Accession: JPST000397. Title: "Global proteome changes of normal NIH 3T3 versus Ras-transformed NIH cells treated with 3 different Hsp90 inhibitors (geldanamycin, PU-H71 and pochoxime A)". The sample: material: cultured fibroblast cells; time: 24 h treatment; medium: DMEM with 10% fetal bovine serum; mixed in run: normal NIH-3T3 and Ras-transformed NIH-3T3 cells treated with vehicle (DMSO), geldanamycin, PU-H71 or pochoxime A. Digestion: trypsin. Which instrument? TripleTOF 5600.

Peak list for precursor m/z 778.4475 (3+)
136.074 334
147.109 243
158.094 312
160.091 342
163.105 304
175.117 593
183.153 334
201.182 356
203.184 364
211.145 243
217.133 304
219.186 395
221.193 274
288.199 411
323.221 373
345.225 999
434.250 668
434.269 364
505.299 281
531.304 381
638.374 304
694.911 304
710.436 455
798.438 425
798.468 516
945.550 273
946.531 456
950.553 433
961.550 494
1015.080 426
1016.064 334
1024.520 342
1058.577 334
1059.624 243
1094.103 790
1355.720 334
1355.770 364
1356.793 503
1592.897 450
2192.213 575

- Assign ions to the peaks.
  175.12 y1, 345.23 y3, 798.44 y8, 1355.77 y13, 950.55 y18^2, 434.25 b1, 505.30 b2, 638.37 b9^2, 694.91 b10^2, 1592.90 b12, 158.09 y1-17, 961.55 b6-17, 1058.58 b7-17

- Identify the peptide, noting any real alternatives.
  [iTRAQ8plex]-EAGFLRPVTIFGPIADVAR
Certainty: firm, 99%

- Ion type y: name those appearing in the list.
  y1, y3, y8, y13 and y18.

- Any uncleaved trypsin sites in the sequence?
  No site was missed.

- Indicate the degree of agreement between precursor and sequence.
  The expected m/z is 778.4476, making the error -0.1 ppm.